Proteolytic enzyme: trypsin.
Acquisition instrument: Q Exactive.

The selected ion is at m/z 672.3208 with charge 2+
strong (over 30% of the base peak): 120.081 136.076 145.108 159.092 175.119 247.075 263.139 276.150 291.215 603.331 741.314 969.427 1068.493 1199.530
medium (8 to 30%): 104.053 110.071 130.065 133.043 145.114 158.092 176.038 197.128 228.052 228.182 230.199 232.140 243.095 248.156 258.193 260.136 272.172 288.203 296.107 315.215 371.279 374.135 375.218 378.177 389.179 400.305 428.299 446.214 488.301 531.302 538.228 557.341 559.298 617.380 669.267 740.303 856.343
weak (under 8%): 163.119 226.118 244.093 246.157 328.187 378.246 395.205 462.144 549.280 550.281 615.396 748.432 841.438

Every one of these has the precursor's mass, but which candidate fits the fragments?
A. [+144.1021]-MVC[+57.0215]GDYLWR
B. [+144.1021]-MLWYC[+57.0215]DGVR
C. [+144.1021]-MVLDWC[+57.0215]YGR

C, that is, [+144.1021]-MVLDWC[+57.0215]YGR. A count of matched b and y ions gives 5 for A, 3 for B and 11 for C.

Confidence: 99%
What each peak is: y1 (175.119), y2 (232.140), y3 (395.205), y5 (741.314), y6 (856.343), y7 (969.427), y8 (1068.493), b1 (276.150), b2 (375.218), b3 (488.301), b4 (603.331), y1-NH3 (158.092), y3-NH3 (378.177), a1 (248.156), int. VLD (328.187), int. DWC[+57.0215] (462.144), M immonium (104.053), C(cam) immonium (133.043), Y immonium (136.076), W immonium (159.092), whole tag (145.108)